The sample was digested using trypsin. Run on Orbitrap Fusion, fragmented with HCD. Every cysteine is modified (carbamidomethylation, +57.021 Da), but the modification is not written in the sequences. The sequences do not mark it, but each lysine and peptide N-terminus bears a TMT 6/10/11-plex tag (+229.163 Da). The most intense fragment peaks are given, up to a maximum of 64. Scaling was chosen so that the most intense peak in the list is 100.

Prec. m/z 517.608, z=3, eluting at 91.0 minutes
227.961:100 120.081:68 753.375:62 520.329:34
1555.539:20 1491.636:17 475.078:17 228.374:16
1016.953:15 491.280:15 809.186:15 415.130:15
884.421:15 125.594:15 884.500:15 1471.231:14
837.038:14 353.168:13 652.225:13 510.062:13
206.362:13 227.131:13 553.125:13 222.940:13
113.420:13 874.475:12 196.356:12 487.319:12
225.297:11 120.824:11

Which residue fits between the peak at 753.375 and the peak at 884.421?
A difference of 131.046 is observed; it matches methionine (M), residue mass 131.040.

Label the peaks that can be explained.
520.329 y3, 491.280 b2, 753.375 b4, 884.421 b5, 120.081 imm. F

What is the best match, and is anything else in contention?
1) NFFDMFSGK (prob. 0.98)

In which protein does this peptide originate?
Hydroxysteroid dehydrogenase-like protein 2 (Hsdl2, Q9VB10), residues 369 to 377.